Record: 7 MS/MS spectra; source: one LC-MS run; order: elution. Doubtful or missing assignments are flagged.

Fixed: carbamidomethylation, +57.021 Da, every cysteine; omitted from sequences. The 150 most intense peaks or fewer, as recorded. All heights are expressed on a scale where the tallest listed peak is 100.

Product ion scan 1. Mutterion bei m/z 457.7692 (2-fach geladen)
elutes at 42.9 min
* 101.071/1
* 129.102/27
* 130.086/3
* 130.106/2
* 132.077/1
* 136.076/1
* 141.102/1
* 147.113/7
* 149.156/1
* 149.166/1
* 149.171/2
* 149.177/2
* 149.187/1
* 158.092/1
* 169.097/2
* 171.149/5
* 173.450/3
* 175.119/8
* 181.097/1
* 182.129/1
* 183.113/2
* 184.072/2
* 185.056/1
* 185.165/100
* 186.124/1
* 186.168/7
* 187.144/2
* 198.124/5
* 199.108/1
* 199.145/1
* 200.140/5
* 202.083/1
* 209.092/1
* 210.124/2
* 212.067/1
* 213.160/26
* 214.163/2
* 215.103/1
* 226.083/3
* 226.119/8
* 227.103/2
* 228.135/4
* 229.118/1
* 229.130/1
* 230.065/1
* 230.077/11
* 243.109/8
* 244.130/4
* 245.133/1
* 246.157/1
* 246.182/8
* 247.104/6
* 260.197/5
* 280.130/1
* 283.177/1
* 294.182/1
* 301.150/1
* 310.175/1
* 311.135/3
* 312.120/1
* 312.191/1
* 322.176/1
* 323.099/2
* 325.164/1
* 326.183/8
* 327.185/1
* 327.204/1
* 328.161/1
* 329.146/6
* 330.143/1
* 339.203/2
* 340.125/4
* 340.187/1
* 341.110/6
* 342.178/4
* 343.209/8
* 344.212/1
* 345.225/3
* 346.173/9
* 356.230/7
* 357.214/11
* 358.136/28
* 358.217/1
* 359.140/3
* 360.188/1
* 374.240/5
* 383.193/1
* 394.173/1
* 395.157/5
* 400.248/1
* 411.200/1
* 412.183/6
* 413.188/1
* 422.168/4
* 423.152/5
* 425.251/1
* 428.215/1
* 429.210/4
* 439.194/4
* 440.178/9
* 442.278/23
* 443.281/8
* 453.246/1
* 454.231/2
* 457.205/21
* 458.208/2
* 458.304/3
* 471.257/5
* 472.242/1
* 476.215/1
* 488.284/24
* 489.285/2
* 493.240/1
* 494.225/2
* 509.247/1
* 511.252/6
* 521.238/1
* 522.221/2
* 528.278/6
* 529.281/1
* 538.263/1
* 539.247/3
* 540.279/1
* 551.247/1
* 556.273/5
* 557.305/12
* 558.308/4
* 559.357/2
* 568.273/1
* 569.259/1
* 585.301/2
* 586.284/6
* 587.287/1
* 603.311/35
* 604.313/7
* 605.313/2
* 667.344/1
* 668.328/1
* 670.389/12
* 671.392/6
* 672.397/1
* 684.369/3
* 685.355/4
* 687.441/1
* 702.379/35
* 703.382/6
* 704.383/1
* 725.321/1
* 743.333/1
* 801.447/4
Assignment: LVVN(deam)NQVK
Conf.: 0.95
Protein: 3-oxoacid CoA-transferase, A subunit (ctfA, D5RCS0); Stretches of unproven order: none
Assignments: 185.165 (a2); 603.311 (y5); 702.379 (y6); 358.136 (N(deam)NQ internal); 129.102 (y1-H2O); 213.160 (b2); 488.284 (y4); 457.205 (VN(deam)NQ internal); 230.077 (N(deam)N internal); 357.214 (y3-NH3); 243.109 (NQ internal); 246.182 (y2); 356.230 (y3-H2O); 147.113 (y1); 604.313 (y5 13C); 186.168 (a2 13C); 703.382 (y6 13C); 586.284 (y5-NH3); 329.146 (VN(deam)N internal); 374.240 (y3); 200.140 (QV-CO internal); 171.149 (VV-CO internal); 471.257 (y4-NH3); 342.178 (NQV internal); 685.355 (y6-NH3); 801.447 (y7); 228.135 (QV internal); 130.086 (y1-NH3); 359.140 (N(deam)NQ internal 13C); 489.285 (y4 13C); 458.208 (VN(deam)NQ internal 13C); 130.106 (y1-H2O 13C); 214.163 (b2 13C); 605.313 (y5 13C2); 101.071 (imm(Q)); 704.383 (y6 13C2); 202.083 (N(deam)N-CO internal); 199.145 (VV internal); 587.287 (y5-NH3 13C); 358.217 (y3-NH3 13C); 215.103 (VN(deam) internal); 428.215 (VVN(deam)N internal)

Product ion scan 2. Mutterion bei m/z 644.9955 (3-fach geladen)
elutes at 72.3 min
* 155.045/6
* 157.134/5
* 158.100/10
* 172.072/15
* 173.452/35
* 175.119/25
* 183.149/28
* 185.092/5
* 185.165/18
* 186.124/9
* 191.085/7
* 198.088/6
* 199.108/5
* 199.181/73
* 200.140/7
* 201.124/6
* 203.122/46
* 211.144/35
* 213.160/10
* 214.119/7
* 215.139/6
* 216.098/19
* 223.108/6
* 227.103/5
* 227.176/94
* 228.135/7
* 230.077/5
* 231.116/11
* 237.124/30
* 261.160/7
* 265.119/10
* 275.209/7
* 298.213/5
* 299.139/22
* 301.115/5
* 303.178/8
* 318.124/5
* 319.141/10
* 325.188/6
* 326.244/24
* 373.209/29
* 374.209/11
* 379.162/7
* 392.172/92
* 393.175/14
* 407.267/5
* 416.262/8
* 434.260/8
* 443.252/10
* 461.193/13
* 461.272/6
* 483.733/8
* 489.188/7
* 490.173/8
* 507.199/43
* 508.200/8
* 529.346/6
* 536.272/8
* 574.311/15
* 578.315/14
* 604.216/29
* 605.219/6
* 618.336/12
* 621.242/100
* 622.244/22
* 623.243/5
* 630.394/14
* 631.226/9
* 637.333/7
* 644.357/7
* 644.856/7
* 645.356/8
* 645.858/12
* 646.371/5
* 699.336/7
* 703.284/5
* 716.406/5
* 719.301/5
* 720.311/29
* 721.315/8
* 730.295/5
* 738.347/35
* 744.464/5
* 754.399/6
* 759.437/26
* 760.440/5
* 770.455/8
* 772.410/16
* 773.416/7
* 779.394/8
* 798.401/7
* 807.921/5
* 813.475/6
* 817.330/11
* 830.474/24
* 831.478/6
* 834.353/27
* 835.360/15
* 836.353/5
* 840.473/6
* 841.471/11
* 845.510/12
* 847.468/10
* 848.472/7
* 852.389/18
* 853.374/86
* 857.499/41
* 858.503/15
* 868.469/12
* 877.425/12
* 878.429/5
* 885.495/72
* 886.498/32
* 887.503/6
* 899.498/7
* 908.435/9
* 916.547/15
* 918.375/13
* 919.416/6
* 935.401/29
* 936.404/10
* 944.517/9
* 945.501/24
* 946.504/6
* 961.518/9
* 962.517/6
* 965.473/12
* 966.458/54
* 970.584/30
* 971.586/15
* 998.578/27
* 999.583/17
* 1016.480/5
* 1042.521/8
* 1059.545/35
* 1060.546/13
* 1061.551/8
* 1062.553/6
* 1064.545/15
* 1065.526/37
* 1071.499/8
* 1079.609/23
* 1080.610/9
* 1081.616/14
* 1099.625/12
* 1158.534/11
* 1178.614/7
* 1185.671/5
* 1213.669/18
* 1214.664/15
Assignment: GNFVRPTLITNVNN(deam)GCR
Conf.: 0.99
Protein: Aldehyde dehydrogenase (NAD) family protein (aldA, D5RD92); Stretches of unproven order: G1-N2, V4-R5, P6-T7, G15-C16
Assignments: 621.242 (y5); 392.172 (y3); 885.495 (b8); 507.199 (y4); 857.499 (a8); 886.498 (b8 13C); 970.584 (a9); 604.216 (y5-NH3); 720.311 (y6); 935.401 (y8); 834.353 (y7); 998.578 (b9); 175.119 (y1); 622.244 (y5 13C); 1213.669 (b11); 999.583 (b9 13C); 772.410 (b7); 858.503 (a8 13C); 1214.664 (b11 13C); 971.586 (a9 13C); 172.072 (b2); 574.311 (b5); 835.360 (y7 13C); 1081.616 (b10-H2O); 393.175 (y3 13C); 918.375 (y8-NH3); 868.469 (b8-NH3); 1099.625 (b10); 817.330 (y7-NH3); 319.141 (b3); 936.404 (y8 13C); 443.252 (b8(2+)); 490.173 (y4-NH3); 721.315 (y6 13C); 508.200 (y4 13C); 489.188 (y4-H2O); 773.416 (b7 13C); 605.219 (y5-NH3 13C); 754.399 (b7-H2O); 155.045 (b2-NH3); 887.503 (b8 13C2); 1185.671 (a11); 623.243 (y5 13C2); 807.921 (y14(2+)); 318.124 (y2-NH3); 703.284 (y6-NH3)

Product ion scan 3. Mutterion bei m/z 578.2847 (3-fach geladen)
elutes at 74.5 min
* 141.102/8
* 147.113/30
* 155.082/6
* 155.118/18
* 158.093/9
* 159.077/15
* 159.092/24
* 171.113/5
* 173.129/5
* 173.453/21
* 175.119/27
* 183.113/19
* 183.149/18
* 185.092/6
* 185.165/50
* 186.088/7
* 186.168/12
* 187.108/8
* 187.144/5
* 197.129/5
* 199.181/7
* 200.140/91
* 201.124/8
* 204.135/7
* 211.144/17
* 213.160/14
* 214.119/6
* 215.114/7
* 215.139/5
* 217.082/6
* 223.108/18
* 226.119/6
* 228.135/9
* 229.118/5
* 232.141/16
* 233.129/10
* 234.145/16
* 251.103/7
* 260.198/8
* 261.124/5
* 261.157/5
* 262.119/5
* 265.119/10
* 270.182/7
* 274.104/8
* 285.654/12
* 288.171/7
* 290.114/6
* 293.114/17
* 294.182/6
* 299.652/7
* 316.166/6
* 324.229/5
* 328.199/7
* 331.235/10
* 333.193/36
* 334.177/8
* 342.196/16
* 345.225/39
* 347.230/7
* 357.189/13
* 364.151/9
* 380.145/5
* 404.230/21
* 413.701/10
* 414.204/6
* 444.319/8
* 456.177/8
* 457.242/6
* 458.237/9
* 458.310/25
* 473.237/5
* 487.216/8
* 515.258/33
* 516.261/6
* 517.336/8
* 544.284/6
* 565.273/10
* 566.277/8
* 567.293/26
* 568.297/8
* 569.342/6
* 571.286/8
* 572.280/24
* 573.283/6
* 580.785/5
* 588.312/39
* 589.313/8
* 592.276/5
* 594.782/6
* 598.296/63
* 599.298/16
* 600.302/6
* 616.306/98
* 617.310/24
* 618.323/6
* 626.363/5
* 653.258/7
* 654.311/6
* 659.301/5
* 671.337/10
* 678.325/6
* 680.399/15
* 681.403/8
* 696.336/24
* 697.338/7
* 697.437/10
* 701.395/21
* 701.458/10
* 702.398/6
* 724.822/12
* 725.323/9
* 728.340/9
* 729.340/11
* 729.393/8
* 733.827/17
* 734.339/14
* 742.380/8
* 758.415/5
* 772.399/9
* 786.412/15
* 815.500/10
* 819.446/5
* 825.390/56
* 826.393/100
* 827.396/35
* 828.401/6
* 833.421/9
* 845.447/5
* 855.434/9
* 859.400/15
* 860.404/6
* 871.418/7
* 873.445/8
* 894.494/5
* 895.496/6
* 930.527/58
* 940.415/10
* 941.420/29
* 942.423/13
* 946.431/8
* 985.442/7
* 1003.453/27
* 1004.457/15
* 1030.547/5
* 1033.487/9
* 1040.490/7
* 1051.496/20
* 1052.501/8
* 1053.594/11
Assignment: RAETGTLGSYEYAWK via the M+1 peak
Conf.: 0.99
Protein: Sodium:neurotransmitter symporter family protein (HMPREF0397_1241, D5RDF6); Stretches of unproven order: R1-E3
Assignments: 616.306 (b6); 598.296 (b6-H2O); 588.312 (a6); 333.193 (y2); 515.258 (b5); 147.113 (y1); 1003.453 (y8); 567.293 (y4); 696.336 (y5); 617.310 (b6 13C); 572.280 (precursor-NH3(3+)); 159.092 (imm(W)); 701.395 (a7); 404.230 (y3); 599.298 (b6-H2O 13C); 786.412 (b8); 1004.457 (y8 13C); 859.400 (y6); 357.189 (b3); 364.151 (EYA internal); 855.434 (b9-H2O); 458.237 (b4); 568.297 (y4 13C); 589.313 (a6 13C); 873.445 (b9); 456.177 (YEY internal); 946.431 (y7); 729.393 (b7); 697.338 (y5 13C); 299.652 (b6-H2O(2+)); 985.442 (y8-H2O); 860.404 (y6 13C); 702.398 (a7 13C); 600.302 (b6-H2O 13C2); 678.325 (y5-H2O); 516.261 (b5 13C); 316.166 (y2-NH3); 758.415 (a8); 380.145 (SYE internal); 845.447 (a9)

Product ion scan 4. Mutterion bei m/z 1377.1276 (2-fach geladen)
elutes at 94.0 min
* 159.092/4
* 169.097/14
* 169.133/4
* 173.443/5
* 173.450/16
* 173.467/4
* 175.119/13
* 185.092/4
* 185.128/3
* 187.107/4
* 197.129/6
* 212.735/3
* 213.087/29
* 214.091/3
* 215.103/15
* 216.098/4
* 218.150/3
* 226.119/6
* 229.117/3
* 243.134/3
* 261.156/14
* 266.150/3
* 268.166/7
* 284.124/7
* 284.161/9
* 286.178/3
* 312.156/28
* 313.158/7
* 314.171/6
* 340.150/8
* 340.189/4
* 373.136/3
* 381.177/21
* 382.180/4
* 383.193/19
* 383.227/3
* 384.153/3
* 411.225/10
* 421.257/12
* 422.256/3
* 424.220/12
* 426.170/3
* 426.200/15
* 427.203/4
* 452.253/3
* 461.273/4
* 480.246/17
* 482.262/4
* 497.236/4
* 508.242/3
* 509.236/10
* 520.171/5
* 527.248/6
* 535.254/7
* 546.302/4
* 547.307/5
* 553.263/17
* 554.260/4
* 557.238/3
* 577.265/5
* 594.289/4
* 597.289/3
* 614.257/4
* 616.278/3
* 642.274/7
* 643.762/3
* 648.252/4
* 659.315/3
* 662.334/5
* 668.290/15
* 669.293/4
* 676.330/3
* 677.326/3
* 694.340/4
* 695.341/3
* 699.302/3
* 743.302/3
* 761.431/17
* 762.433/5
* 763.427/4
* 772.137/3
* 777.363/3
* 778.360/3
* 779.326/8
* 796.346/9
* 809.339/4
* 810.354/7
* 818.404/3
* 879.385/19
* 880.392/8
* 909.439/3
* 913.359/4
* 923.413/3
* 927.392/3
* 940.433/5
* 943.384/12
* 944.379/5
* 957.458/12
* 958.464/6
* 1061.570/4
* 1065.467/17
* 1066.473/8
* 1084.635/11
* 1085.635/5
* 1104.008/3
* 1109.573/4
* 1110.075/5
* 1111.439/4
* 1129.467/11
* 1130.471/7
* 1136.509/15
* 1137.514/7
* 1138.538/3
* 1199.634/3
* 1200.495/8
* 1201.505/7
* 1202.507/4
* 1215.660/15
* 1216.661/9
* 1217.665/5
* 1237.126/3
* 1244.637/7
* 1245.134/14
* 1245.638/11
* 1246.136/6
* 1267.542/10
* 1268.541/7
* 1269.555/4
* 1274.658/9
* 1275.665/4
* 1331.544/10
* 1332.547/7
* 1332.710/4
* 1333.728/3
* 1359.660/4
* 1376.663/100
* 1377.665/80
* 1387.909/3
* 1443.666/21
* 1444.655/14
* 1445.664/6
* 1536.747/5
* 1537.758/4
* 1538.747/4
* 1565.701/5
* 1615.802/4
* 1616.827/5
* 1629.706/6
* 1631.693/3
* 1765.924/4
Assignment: VDVPAPDVNTNGQIMAWM(ox)QDEYNK via the M+2 peak
Conf.: 0.85
Other possibilities: VDVPAPDVNTN(deam)GQIMAWM(ox)QDEYNK via the M+1 peak - 0.10
Deamidation and a 13C precursor both add about 1 Da.
Protein: Glutamate dehydrogenase (gluD, D5RE87); Stretches of unproven order: V1-D2, P6-D7, V8-N11, G12-I14, N23-K24
Assignments (top candidate): 312.156 (DVP internal); 381.177 (PAPD internal); 879.385 (y7-CH4SO); 383.193 (DVPA internal); 480.246 (PAPDV internal); 1065.467 (y8-CH4SO); 553.263 (y4); 426.200 (PDVN internal); 215.103 (b2); 1136.509 (y9-CH4SO); 668.290 (y5); 261.156 (y2); 424.220 (y3); 943.384 (y7); 1129.467 (y8); 1331.544 (y10); 411.225 (b4); 1267.542 (y10-CH4SO); 796.346 (y6); 1200.495 (y9); 1066.473 (y8-CH4SO 13C); 880.392 (y7-CH4SO 13C); 779.326 (y6-NH3); 313.158 (DVP internal 13C); 1268.541 (y10-CH4SO 13C); 268.166 (VPA internal); 535.254 (y4-H2O); 1137.514 (y9-CH4SO 13C); 1332.547 (y10 13C); 284.124 (APD internal); 1201.505 (y9 13C); 1130.471 (y8 13C); 527.248 (PDVNT internal); 1629.706 (y13); 314.171 (b3); 520.171 (M(ox)QDE internal); 944.379 (y7 13C); 1565.701 (y13-CH4SO); 427.203 (PDVN internal 13C); 187.107 (a2); 669.293 (y5 13C); 382.180 (PAPD internal 13C); 1269.555 (y10-CH4SO 13C2); 1202.507 (y9 13C2); 694.340 (b7); 482.262 (b5); 594.289 (PAPDVN internal); 159.092 (imm(W)); 383.227 (a4); 695.341 (b7 13C); 676.330 (b7-H2O); 266.150 (PAP internal); 373.136 (QDE internal); 286.178 (a3)

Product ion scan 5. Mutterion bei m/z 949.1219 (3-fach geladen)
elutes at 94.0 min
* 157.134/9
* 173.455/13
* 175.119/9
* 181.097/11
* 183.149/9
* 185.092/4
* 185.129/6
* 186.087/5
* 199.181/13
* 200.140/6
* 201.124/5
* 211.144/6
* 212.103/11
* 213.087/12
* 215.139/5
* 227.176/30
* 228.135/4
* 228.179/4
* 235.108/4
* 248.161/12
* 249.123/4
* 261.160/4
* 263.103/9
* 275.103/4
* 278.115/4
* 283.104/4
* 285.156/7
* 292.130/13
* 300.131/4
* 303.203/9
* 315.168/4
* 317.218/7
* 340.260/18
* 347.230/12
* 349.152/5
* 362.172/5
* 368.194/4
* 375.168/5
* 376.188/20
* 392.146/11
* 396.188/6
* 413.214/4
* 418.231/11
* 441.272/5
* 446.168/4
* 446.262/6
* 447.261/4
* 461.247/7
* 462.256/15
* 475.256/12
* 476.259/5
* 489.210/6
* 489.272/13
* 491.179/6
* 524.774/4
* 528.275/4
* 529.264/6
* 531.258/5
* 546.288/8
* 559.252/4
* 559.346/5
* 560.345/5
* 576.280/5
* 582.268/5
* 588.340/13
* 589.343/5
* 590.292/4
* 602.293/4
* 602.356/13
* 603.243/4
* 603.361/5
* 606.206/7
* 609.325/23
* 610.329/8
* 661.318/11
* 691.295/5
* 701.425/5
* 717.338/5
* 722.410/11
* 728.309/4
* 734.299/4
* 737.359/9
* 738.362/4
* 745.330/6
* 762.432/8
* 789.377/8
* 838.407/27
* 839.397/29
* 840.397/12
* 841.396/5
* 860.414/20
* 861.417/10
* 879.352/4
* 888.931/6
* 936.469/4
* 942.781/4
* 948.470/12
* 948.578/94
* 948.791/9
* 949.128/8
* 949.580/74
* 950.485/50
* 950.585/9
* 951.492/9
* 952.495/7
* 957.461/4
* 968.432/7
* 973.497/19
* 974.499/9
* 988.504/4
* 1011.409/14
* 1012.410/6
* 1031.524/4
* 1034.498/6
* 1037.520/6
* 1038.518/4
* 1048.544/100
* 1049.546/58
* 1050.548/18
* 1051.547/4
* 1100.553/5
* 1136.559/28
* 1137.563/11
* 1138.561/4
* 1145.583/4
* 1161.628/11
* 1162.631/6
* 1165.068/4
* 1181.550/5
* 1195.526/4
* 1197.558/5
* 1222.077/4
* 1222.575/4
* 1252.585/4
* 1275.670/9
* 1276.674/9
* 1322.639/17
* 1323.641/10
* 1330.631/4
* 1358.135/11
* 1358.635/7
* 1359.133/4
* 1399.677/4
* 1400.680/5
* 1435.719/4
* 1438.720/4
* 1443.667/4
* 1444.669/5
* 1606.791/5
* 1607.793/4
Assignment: IAPDYDDKYNPNYNLPITFEQASR via the M+1 peak
Conf.: 0.80
Other possibilities: none of these - 0.20
Assignments: 1048.544 (y9); 1049.546 (y9 13C); 838.407 (y7); 1050.548 (y9 13C2); 1161.628 (y10); 1275.670 (y11); 948.791 (precursor(3+)); 157.134 (a2); 175.119 (y1); 1276.674 (y11 13C); 737.359 (y6); 949.128 (precursor(3+) 13C); 461.247 (y4); 606.206 (PDYDD internal); 491.179 (PDYD internal); 1162.631 (y10 13C); 185.129 (b2); 489.210 (YNPN internal); 375.168 (YNP internal); 734.299 (PDYDDK internal); 590.292 (y5); 1031.524 (y9-NH3); 942.781 (precursor-H2O(3+)); 1051.547 (y9 13C3); 602.293 (PNYNL internal); 738.362 (y6 13C); 1195.526 (b10); 524.774 (y9(2+)); 1330.631 (y22(2+))

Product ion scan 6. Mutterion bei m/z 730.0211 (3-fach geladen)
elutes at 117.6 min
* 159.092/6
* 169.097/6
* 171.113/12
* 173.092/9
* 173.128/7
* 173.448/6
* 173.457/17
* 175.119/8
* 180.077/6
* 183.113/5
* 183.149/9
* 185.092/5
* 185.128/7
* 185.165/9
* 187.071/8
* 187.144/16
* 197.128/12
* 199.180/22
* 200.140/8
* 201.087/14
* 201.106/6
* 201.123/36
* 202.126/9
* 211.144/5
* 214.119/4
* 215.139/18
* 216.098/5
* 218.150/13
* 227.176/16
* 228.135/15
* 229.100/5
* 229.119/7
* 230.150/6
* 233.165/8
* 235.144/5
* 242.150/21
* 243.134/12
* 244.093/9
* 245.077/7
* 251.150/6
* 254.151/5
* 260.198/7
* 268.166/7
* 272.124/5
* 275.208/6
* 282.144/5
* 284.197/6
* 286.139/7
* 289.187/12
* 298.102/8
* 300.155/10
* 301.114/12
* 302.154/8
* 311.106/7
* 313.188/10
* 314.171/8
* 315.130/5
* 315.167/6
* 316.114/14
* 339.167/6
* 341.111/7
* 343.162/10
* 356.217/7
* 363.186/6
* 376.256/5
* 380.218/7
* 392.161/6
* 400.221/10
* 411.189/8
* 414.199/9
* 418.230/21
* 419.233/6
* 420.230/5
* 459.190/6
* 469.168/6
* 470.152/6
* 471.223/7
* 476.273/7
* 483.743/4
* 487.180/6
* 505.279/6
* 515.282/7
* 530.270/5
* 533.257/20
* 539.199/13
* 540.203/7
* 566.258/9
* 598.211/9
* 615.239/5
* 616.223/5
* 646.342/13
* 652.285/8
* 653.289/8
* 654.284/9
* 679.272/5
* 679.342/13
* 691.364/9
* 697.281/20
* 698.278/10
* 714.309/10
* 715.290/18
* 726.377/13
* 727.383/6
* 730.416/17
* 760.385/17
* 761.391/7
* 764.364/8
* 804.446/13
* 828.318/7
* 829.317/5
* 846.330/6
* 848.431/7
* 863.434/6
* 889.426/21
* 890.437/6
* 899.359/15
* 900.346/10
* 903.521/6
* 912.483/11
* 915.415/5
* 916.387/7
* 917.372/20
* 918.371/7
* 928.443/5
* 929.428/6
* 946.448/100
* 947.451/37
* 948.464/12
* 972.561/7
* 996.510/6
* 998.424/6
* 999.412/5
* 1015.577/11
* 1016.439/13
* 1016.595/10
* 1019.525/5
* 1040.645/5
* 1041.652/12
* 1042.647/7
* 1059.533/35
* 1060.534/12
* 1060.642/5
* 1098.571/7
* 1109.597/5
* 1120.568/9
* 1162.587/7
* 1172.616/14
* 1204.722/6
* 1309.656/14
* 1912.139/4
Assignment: ENNEQ(deam)VMAVLIGENLDEAAK
Conf.: 0.40
Other possibilities: EN(deam)NEQVMAVLIGENLDEAAK - 0.30; ENN(deam)EQVMAVLIGENLDEAAK - 0.25
The peaks do not settle the modification site.
Assignments (top candidate): 946.448 (y9); 947.451 (y9 13C); 201.123 (y2-NH3); 1059.533 (y10); 199.180 (LI-CO internal); 889.426 (y8); 418.230 (y4); 917.372 (b8); 697.281 (b6-H2O); 533.257 (y5); 715.290 (b6); 760.385 (y7); 227.176 (LI internal); 228.135 (NL internal); 899.359 (b8-H2O); 201.087 (EA internal); 1172.616 (y11); 316.114 (DEA internal); 218.150 (y2); 1016.439 (b9); 646.342 (y6); 1060.534 (y10 13C); 301.114 (GEN internal); 171.113 (AV internal); 289.187 (y3); 400.221 (y4-H2O); 343.162 (NLD internal); 900.346 (b8-NH3); 300.155 (IGE internal); 244.093 (b2); 202.126 (y2-NH3 13C); 414.199 (IGEN internal); 598.211 (b5-H2O); 173.092 (EA-CO internal); 187.071 (GE internal); 200.140 (y2-H2O); 302.154 (VMA internal); 298.102 (DEA-H2O internal); 828.318 (b7-H2O); 245.077 (DE internal); 918.371 (b8 13C); 229.119 (Q(deam)V internal); 761.391 (y7 13C); 341.111 (b3-NH3); 201.106 (y4-NH3(2+)); 469.168 (b4-H2O); 470.152 (b4-NH3); 929.428 (y9-NH3); 998.424 (b9-H2O); 487.180 (b4); 846.330 (b7); 284.197 (AVL internal); 419.233 (y4 13C); 890.437 (y8 13C); 616.223 (b5); 530.270 (y10(2+)); 999.412 (b9-NH3); 272.124 (EAA internal); 216.098 (a2); 928.443 (y9-H2O); 282.144 (IGE-H2O internal); 829.317 (b7-H2O 13C)

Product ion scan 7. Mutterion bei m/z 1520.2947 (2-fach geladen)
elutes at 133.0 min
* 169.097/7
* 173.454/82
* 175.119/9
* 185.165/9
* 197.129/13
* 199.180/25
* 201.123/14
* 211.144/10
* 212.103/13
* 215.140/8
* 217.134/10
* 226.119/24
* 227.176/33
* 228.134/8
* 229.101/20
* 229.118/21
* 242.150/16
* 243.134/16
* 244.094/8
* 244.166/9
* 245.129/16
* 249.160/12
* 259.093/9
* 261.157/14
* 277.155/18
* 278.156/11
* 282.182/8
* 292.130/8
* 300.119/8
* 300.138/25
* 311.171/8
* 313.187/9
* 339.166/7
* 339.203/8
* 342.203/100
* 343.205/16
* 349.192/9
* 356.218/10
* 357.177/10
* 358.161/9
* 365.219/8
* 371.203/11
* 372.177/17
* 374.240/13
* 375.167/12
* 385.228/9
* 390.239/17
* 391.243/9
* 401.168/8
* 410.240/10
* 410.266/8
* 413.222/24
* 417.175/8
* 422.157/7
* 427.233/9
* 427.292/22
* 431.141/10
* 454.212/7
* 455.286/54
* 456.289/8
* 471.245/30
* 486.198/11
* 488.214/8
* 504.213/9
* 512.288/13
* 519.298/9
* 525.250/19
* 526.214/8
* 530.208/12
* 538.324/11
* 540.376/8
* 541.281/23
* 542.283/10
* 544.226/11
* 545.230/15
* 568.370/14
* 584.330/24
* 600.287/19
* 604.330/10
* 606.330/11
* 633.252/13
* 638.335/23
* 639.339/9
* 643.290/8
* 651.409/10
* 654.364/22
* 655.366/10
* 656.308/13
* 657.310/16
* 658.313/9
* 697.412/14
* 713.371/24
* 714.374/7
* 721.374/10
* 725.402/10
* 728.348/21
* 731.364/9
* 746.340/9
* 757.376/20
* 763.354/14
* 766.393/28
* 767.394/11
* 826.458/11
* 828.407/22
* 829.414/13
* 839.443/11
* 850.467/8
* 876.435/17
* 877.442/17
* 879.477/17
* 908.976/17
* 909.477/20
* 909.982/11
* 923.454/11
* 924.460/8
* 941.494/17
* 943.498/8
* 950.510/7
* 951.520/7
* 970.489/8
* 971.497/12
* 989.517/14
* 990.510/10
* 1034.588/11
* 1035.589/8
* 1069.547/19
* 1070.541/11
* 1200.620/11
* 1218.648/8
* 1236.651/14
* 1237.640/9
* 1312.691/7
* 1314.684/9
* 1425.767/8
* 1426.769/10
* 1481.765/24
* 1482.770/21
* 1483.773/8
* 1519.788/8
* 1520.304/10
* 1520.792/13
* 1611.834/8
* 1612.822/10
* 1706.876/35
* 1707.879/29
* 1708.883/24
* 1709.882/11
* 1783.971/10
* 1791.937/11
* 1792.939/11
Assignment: LLDLIEEYQTIPQPMAIQIANMFFAK via the M+2 peak
Conf.: 0.98
Protein: Hydrolase, alpha/beta domain protein (HMPREF0397_0973, D5RCN8); Stretches of unproven order: Q9-I11, P12-Q13, P14-I17, N21-M22, F24-K26
Assignments: 342.203 (b3); 455.286 (b4); 1706.876 (y15); 227.176 (b2); 471.245 (DLIE internal); 1707.879 (y15 13C); 199.180 (a2); 300.138 (PMA internal); 413.222 (PMAI internal); 1708.883 (y15 13C2); 1481.765 (y13); 638.335 (PQPMAI internal); 541.281 (PMAIQ internal); 427.292 (a4); 828.407 (y7); 654.364 (PMAIQI internal); 1482.770 (y13 13C); 757.376 (y6); 1069.547 (y9); 525.250 (PQPMA internal); 372.177 (IEE internal); 941.494 (y8); 343.205 (b3 13C); 201.123 (y2-NH3); 989.517 (b8); 1236.651 (y11-NH3); 568.370 (b5); 697.412 (b6); 829.414 (y7 13C); 512.288 (y4); 1200.620 (b10-H2O); 1709.882 (y15 13C3); 826.458 (b7); 655.366 (PMAIQI internal 13C); 542.283 (PMAIQ internal 13C); 356.218 (LIE internal); 427.233 (QIAN internal); 313.187 (AIQ internal); 639.339 (PQPMAI internal 13C); 1314.684 (b11-NH3); 456.289 (b4 13C); 365.219 (y3); 339.203 (IPQ internal); 540.376 (a5); 1483.773 (y13 13C2); 454.212 (PQPM internal); 422.157 (EEY internal)

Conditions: Sample from Fusobacterium nucleatum subsp. nucleatum ATCC 23726. The study maps transcript 5' and 3' ends in Fusobacterium nucleatum and characterises FoxJ, a sigma E-dependent small RNA. Proteomics compared cells overexpressing FoxJ from a plasmid with empty-plasmid controls, by analysis of an excised SDS gel band and by label-free total proteome analysis. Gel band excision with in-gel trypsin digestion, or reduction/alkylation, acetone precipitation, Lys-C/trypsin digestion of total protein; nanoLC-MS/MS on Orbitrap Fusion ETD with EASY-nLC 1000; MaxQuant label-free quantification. The sample: strain: ATCC 23726; material: cells; genome: NZ_CP028109.1. The proteins had been digested by trypsin. Peptides were fragmented with HCD and the spectra were recorded on Orbitrap Fusion.